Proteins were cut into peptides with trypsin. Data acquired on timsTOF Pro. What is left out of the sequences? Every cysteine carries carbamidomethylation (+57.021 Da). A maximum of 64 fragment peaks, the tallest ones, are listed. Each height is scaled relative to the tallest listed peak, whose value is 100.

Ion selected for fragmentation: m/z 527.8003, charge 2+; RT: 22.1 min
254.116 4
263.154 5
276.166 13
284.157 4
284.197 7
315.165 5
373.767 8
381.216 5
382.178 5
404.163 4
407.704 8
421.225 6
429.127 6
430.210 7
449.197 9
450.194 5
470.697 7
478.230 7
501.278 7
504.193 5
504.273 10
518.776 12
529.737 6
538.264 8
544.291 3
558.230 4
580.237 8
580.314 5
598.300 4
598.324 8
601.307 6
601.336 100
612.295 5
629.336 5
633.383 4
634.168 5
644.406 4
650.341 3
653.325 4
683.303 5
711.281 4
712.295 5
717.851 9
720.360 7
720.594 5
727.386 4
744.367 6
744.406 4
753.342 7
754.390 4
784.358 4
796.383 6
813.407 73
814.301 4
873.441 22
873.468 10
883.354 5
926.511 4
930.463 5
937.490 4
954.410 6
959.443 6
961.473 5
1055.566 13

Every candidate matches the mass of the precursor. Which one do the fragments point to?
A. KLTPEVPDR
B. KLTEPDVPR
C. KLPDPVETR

C
Matched b and y ions: 2 for A, 2 for B and 5 for C.

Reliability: 0.99
Assigned peaks: [(276.17, "y2"), (504.27, "y4"), (601.34, "y5"), (813.41, "y7"), (926.51, "y8"), (796.38, "y7-NH3"), (381.22, "b7-H2O(2+)")]